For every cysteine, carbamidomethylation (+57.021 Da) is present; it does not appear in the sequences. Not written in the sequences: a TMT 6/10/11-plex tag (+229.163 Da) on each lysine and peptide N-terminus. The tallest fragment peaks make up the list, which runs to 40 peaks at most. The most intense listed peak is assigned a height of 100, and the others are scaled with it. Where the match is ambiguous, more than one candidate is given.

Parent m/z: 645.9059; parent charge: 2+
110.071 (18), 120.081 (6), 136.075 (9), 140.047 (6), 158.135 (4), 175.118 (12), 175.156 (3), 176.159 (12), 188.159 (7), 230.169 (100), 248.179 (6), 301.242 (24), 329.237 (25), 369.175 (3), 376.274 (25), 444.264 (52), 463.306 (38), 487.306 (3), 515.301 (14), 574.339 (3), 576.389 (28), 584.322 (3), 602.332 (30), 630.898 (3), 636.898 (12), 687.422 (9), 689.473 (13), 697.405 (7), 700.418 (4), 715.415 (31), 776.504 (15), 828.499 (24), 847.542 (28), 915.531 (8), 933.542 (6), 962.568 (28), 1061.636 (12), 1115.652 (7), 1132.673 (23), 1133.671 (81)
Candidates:
- VDASIISK, 99%
Modifications: only the fixed ones
Molecular formula: C52[13C]8H105N11[15N]2O17
Mass error: +0.9 ppm
Bond coverage: 7 of 7
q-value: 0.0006
Protein match: Thioredoxin domain-containing protein (NEMVEDRAFT_v1g236721, A7RXF6)
Precursor neutral mass: 1289.797 Da
Marked peaks: 230.169 (tag ion); 301.242 (a1); 329.237 (b1); 376.274 (y1); 444.264 (b2); 463.306 (y2); 487.306 (a3); 515.301 (b3); 574.339 (a4); 576.389 (y3); 584.322 (b4-H2O); 602.332 (b4); 636.898 (parent-H2O²⁺); 687.422 (a5); 689.473 (y4); 697.405 (b5-H2O); 715.415 (b5); 776.504 (y5); 828.499 (b6); 847.542 (y6); 915.531 (b7); 962.568 (y7)

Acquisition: The sample is from Nematostella vectensis. Sample conditions: material: decellularized mesoglea (extracellular matrix). Enzyme: trypsin. The instrument in this experiment was Q Exactive.